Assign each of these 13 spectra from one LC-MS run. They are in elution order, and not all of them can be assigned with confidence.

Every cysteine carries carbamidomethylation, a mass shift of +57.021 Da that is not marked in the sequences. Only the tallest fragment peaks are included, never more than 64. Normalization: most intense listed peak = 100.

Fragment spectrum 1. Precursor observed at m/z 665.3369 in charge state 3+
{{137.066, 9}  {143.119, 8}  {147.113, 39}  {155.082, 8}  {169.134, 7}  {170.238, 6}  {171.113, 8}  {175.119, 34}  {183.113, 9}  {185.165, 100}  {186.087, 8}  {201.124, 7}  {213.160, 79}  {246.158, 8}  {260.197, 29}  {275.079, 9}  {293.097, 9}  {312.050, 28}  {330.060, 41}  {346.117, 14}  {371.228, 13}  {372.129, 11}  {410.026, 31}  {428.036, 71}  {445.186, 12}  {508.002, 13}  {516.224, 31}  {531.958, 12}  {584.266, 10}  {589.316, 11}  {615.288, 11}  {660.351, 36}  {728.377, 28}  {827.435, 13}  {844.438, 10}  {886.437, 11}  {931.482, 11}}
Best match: VIVACGGAVATSTM[+15.9949]AAEEIK
Certainty: probable
Identified fragments:
mz,ion
147.113,y1
260.197,y2
589.316,y5
660.351,y6
213.160,b2
728.377,b8
827.435,b9
371.228,y3-H2O
844.438,y8-CH4SO
185.165,a2
143.119,internal-VA-CO
171.113,internal-VA
186.087,internal-GGA
275.079,internal-CGG
346.117,internal-ACGG

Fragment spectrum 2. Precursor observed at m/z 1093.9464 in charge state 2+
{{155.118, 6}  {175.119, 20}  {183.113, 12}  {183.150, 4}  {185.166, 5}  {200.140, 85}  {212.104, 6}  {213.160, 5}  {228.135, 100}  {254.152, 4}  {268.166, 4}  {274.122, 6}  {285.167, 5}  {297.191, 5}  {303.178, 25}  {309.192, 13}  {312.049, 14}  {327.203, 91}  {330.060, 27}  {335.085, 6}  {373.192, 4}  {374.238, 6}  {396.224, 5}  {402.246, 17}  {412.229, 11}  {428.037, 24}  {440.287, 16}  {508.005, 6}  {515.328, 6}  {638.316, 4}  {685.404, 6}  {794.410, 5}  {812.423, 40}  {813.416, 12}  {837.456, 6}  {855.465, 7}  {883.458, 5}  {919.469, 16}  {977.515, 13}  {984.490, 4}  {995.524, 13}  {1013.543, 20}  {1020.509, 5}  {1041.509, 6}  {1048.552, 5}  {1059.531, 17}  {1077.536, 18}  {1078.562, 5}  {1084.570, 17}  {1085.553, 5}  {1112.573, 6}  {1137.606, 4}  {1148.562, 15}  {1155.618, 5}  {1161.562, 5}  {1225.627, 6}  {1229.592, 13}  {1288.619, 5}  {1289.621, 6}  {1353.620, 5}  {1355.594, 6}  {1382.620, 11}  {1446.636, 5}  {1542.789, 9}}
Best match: NIVLCCAAGM[+15.9949]S[+79.9663]TS[+79.9663]MLVQR
Certainty: uncertain
Other candidates: NIVLCCAAGM[+15.9949]ST[+79.9663]S[+79.9663]MLVQR (outside chance); NIVLCCAAGM[+15.9949]S[+79.9663]T[+79.9663]SMLVQR (outside chance); NIVLCCAAGMS[+79.9663]T[+79.9663]SM[+15.9949]LVQR (outside chance)
These differ only in where the modification sits.
Identified fragments (best match):
mz,ion
175.119,y1
303.178,y2
402.246,y3
515.328,y4
228.135,b2
327.203,b3
440.287,b4
285.167,y2-H2O
309.192,b3-H2O
200.140,a2
185.166,internal-IV-CO
213.160,internal-IV
274.122,internal-LC
373.192,internal-VLC

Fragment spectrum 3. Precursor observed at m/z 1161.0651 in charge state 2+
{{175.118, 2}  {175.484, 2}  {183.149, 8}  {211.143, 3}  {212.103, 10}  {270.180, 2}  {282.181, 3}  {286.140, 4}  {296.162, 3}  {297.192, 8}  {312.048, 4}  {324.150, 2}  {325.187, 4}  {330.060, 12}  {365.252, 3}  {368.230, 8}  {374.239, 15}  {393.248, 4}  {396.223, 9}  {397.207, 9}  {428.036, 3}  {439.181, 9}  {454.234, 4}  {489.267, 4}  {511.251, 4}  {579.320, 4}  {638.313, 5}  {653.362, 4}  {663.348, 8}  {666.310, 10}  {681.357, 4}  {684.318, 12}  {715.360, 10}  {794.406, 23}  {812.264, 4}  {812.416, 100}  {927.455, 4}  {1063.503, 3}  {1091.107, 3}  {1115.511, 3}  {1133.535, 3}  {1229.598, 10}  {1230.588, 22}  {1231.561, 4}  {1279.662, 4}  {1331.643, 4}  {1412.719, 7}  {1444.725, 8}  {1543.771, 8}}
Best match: GGPLADGIVITPS[+79.9663]HNPPEDGGIK
Certainty: favoured
Other candidates: GGPLADGIVIT[+79.9663]PSHNPPEDGGIK (outside chance)
These differ only in where the modification sits.
Identified fragments (best match):
mz,ion
374.239,y4
489.267,y5
715.360,y7
812.416,y8
212.103,b3
325.187,b4
396.223,b5
511.251,b6
681.357,b8
794.406,y8-H2O
1229.598,y12-H3PO4
663.348,b8-H2O
297.192,a4
368.230,a5
653.362,a8
183.149,internal-PL-CO
211.143,internal-PL
270.180,internal-GIV
282.181,internal-PLA
286.140,internal-DGI
397.207,internal-PLAD
439.181,internal-PPED

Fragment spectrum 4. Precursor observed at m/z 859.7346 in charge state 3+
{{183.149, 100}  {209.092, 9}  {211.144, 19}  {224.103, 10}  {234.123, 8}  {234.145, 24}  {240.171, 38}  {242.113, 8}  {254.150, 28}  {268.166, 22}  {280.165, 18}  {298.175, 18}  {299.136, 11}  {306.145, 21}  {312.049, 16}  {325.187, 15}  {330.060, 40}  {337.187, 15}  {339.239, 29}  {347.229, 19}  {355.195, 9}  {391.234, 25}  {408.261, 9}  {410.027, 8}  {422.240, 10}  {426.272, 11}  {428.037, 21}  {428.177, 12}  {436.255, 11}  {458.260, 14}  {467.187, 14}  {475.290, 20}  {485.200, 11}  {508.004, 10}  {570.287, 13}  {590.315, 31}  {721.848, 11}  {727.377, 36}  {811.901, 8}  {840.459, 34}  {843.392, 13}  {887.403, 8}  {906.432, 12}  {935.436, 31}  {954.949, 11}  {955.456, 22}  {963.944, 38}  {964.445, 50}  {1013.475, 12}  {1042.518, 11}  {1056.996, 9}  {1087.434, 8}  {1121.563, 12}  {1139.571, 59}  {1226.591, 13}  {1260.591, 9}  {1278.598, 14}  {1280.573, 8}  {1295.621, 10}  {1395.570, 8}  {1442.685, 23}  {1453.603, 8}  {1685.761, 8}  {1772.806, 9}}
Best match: VGPISVGPSGGEFS[+79.9663]SPSDLHDQLSK
Certainty: favoured
Other candidates: VGPISVGPSGGEFSS[+79.9663]PSDLHDQLSK (outside chance)
These differ only in where the modification sits.
Identified fragments (best match):
mz,ion
234.145,y2
347.229,y3
475.290,y4
590.315,y5
727.377,y6
840.459,y7
1042.518,y9
1139.571,y10
570.287,y10^2
254.150,b3
458.260,y4-NH3
1121.563,y10-H2O
1295.621,y12-H3PO4
1442.685,y13-H3PO4
721.848,y13-H3PO4^2
843.392,y16-H3PO4^2
1772.806,y17-H3PO4
935.436,y18-H3PO4^2
963.944,y19-H3PO4^2
1013.475,y20-H3PO4^2
1056.996,y21-H3PO4^2
436.255,b5-H2O
183.149,internal-PI-CO
211.144,internal-PI
224.103,internal-GPS-H2O
242.113,internal-GPS
268.166,internal-GPI
280.165,internal-PIS-H2O
298.175,internal-PIS
299.136,internal-GPSG
355.195,internal-GPIS
428.177,internal-PSGGE
964.445,y19-H3PO4^2+i

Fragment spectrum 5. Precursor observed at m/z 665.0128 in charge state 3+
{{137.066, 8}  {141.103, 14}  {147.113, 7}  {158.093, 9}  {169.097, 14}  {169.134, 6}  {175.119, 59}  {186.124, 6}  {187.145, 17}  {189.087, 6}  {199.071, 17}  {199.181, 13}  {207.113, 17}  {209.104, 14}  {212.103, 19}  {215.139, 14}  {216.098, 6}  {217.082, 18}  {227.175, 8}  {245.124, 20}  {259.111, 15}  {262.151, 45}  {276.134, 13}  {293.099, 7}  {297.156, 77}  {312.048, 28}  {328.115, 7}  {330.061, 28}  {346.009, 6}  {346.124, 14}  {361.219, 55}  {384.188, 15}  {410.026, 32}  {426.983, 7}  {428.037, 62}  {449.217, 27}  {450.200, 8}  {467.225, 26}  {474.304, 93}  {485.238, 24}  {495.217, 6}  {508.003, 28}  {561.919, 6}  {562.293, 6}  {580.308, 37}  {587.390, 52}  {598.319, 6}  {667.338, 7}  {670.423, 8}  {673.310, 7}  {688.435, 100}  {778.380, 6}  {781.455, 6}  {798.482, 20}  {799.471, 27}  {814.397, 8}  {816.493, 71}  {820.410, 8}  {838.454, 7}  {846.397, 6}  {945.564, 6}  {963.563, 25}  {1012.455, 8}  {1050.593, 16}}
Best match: no reliable match

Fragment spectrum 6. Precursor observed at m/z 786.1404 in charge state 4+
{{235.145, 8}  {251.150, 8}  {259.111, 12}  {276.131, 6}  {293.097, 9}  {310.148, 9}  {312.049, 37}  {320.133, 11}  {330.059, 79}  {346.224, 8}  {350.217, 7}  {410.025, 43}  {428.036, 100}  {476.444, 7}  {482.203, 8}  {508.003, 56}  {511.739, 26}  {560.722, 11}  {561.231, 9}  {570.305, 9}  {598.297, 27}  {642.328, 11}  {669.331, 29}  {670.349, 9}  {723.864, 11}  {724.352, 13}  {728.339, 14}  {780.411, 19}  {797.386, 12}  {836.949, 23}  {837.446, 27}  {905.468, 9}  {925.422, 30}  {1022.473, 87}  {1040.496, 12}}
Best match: HAEFLAQQDGVIHLLHVLPGS[+79.9663]ASFTMSR
Certainty: favoured
Identified fragments:
mz,ion
728.339,y6
560.722,y10^2
598.297,b5
669.331,b6
797.386,b7
1040.496,b9
723.864,b13^2
780.411,b14^2
836.949,b15^2
905.468,b16^2
925.422,y9-H3PO4
320.133,b3-H2O
1022.473,b9-H2O
511.739,b9-H2O^2
310.148,a3
570.305,a5
251.150,internal-IH
350.217,internal-VIH
837.446,b15^2+i

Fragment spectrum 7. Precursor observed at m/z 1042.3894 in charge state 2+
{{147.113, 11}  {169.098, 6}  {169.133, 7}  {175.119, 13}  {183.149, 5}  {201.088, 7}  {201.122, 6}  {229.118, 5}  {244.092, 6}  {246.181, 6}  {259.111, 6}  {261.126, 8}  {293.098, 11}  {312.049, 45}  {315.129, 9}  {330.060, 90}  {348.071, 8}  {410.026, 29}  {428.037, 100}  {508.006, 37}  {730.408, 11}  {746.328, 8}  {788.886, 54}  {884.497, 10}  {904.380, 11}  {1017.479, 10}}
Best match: unassigned

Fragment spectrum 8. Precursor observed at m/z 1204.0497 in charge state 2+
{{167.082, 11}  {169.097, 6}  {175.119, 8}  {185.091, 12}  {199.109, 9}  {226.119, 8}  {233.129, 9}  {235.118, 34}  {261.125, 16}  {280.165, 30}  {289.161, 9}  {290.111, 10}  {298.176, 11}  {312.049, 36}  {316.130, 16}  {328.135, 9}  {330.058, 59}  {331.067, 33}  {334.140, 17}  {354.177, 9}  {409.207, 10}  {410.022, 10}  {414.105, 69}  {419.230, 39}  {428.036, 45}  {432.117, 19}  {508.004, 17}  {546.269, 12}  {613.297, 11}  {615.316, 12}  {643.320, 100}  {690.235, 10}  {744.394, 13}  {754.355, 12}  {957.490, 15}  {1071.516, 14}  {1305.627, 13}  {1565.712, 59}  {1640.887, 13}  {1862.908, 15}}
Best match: S[+79.9663]YTLPSLPYAYDALEPHFDK
Certainty: probable
Identified fragments:
mz,ion
409.207,y3
546.269,y4
643.320,y5
1071.516,y9
1305.627,y11
1565.712,y13
1862.908,y16
331.067,b2
432.117,b3
754.355,y6-H2O
334.140,b3-H3PO4
414.105,b3-H2O
744.394,b7-H3PO4
167.082,internal-PS-H2O
185.091,internal-PS
233.129,internal-PY-CO
235.118,internal-PH
261.125,internal-PY
280.165,internal-LPS-H2O
298.176,internal-LPS

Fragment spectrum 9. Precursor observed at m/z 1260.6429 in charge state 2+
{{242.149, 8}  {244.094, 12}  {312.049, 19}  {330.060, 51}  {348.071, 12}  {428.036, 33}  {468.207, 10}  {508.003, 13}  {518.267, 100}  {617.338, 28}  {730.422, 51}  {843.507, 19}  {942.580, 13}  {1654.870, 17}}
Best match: VALQDAGLSVS[+79.9663]DINDVILVGGQTR
Certainty: uncertain
Other candidates: VALQDAGLS[+79.9663]VSDINDVILVGGQTR (uncertain)
These differ only in where the modification sits.
Identified fragments (best match):
mz,ion
518.267,y5
617.338,y6
730.422,y7
843.507,y8
942.580,y9
1654.870,y16-H3PO4
242.149,internal-LQ
244.094,internal-QD

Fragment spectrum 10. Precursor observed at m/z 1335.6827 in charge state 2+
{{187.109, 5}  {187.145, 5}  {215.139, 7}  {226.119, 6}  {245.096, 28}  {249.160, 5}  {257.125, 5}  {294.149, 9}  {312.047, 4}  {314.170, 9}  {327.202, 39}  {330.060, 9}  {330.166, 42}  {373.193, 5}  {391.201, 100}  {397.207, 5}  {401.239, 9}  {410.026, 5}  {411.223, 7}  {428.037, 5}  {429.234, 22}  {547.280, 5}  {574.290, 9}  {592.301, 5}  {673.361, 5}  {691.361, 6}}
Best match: TLDVVYIGDYAVIQQMDELIPM[+15.9949]K
Certainty: probable
Identified fragments:
mz,ion
294.149,y2
391.201,y3
215.139,b2
330.166,b3
429.234,b4
691.361,b6
327.202,y3-CH4SO
373.193,y3-H2O
411.223,b4-H2O
673.361,b6-H2O
187.145,a2
401.239,a4
245.096,internal-PM[+15.9949]
257.125,internal-QQ
314.170,internal-DVV

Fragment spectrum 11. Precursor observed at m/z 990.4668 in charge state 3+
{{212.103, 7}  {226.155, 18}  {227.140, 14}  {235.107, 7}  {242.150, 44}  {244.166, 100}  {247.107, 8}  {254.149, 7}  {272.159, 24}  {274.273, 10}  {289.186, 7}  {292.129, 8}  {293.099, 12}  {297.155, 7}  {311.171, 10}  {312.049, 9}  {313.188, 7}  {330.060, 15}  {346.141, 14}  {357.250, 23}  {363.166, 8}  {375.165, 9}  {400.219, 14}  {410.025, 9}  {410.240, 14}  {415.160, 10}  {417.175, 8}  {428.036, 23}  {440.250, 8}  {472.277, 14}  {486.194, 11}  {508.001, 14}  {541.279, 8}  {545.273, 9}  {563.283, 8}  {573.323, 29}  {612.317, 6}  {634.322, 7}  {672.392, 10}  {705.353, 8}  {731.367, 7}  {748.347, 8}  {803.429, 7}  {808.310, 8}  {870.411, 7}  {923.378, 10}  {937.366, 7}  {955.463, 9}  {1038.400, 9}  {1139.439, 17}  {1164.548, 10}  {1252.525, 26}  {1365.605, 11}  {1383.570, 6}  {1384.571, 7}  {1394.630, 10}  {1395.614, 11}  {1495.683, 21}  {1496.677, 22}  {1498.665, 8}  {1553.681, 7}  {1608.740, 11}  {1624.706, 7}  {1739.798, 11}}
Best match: no reliable match

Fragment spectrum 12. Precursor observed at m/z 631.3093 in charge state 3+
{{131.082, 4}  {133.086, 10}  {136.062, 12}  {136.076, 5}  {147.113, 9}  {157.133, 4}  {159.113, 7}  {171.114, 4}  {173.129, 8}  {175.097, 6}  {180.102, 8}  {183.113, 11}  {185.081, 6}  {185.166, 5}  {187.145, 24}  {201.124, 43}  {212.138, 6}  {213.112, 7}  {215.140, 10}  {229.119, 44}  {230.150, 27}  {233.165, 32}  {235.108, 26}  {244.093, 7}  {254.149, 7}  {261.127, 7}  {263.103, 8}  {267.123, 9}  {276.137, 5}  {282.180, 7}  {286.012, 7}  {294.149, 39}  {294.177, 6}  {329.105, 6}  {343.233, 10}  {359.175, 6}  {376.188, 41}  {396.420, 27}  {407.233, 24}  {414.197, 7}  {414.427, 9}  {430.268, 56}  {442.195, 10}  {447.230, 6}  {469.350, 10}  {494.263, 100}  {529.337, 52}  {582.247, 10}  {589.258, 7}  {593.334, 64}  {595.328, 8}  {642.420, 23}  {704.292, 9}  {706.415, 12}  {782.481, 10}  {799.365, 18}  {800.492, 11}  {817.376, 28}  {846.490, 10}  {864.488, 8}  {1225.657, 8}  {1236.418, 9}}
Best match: IDFIDSS[+79.9663]GLGTLVSLM[+15.9949]K
Certainty: uncertain
Other candidates: IDFIDS[+79.9663]SGLGTLVSLM[+15.9949]K (uncertain)
These differ only in where the modification sits.
Identified fragments (best match):
mz,ion
147.113,y1
294.149,y2
407.233,y3
494.263,y4
593.334,y5
706.415,y6
864.488,y8
229.119,b2
376.188,b3
230.150,y2-CH4SO
276.137,y2-H2O
343.233,y3-CH4SO
430.268,y4-CH4SO
529.337,y5-CH4SO
642.420,y6-CH4SO
800.492,y8-CH4SO
817.376,b8-H3PO4
201.124,a2
171.114,internal-GL
187.145,internal-TL-CO
215.140,internal-TL
235.108,internal-DF-CO
261.127,internal-LM[+15.9949]
263.103,internal-DF
447.230,internal-VSLM[+15.9949]

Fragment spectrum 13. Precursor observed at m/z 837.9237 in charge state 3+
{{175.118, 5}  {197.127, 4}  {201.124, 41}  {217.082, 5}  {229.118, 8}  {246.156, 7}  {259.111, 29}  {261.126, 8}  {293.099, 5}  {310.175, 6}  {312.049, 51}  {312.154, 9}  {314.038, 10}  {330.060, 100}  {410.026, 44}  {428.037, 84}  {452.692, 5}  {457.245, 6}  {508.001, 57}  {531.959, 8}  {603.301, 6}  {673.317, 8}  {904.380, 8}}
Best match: unknown

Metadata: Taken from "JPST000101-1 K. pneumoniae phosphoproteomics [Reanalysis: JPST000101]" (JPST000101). The origin of the sample is Klebsiella pneumoniae. Bacterial proteins digested, phosphopeptides enriched, analysed by LC-MS/MS on a TripleTOF 5600. Recorded for this sample: extract: phosphopeptide enrichment. The proteins underwent trypsin digestion. The peptides were measured on TripleTOF 5600.